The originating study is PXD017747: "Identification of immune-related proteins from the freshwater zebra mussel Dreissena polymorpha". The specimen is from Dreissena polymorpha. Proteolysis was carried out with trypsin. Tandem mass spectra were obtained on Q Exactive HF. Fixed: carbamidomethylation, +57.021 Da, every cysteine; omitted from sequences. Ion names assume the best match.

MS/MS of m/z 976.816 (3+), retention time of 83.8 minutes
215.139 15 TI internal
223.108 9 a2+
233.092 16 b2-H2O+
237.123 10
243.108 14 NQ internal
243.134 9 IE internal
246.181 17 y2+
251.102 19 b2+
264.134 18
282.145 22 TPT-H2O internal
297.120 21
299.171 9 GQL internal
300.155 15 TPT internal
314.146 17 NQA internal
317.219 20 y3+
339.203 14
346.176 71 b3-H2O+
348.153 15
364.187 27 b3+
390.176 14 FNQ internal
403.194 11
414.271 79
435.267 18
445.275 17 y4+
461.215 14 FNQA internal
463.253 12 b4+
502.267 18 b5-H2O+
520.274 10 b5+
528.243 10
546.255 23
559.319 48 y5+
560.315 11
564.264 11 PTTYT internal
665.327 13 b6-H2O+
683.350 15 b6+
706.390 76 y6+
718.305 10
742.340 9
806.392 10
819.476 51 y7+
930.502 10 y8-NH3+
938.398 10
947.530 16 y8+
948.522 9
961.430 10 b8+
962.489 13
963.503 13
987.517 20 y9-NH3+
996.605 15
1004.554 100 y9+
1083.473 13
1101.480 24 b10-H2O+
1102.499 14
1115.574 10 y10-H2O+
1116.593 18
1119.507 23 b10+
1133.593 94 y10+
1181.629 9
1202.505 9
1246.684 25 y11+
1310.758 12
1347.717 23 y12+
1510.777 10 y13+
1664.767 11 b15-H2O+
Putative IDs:
#1 YSLVGYYDGTPTTYTIEGQLFNQAVK, 0.99
Elemental formula: C135H198N30O43 | Share of listed intensity explained: 71% | Bond coverage: 19 of 25 | Species: Dreissena polymorpha